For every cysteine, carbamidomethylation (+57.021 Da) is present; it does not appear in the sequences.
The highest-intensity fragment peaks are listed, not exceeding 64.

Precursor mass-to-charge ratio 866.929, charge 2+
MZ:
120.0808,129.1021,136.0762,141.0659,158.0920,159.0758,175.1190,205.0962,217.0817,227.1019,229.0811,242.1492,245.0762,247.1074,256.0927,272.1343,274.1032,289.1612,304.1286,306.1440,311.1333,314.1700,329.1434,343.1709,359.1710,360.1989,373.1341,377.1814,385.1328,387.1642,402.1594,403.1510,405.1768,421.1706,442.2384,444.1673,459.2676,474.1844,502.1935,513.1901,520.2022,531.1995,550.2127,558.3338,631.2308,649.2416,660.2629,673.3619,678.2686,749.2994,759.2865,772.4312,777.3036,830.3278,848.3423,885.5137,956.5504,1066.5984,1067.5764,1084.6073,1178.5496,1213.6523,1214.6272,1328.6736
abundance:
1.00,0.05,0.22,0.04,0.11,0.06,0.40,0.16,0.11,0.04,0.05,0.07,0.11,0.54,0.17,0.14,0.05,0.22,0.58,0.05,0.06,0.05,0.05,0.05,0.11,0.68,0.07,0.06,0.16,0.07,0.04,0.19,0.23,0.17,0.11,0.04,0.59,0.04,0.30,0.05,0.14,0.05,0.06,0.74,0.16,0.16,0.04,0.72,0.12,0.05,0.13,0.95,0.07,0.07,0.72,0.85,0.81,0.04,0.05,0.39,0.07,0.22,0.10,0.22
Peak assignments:
120.0808 → immonium F
141.0659 → internal GT-18
158.0920 → y1-17
159.0758 → internal GT
175.1190 → y1
205.0962 → internal FG
217.0817 → internal TD
245.0762 → internal DE
247.1074 → b2
256.0927 → internal GTD-18
272.1343 → y2-17
274.1032 → internal GTD
289.1612 → y2
304.1286 → b3
306.1440 → internal FGT
311.1333 → internal EQA-18
314.1700 → internal VDV
329.1434 → internal EQA
343.1709 → y3-17
360.1989 → y3
373.1341 → internal DEQ
377.1814 → a4
387.1642 → b4-18
405.1768 → b4
421.1706 → internal FGTD
442.2384 → y4-17
459.2676 → y4
474.1844 → internal TDEQ
502.1935 → b5-18
520.2022 → b5
558.3338 → y5
631.2308 → b6-18
649.2416 → b6
673.3619 → y6
759.2865 → b7-18
772.4312 → y7
777.3036 → b7
830.3278 → b8-18
848.3423 → b8
885.5137 → y8
956.5504 → y9
1066.5984 → y10-18
1067.5764 → y10-17
1084.6073 → y10
1213.6523 → y11
1328.6736 → y12
Putative peptide: [Acetyl]-GFGTDEQAIVDVVANR, probability 99%
Calculated monoisotopic mass: 1731.8428 Da
Bond coverage: 14 of 15
Protein match: Annexin A7 (ANXA7, P20073)
Protein positions: 200-215
Taxon: Homo sapiens
Observed mass: 1731.843 Da
Residues whose order the peaks leave open: G1-F2

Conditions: The sample was sourced from Homo sapiens. Digestion protease: trypsin. Note that fragmentation was by HCD.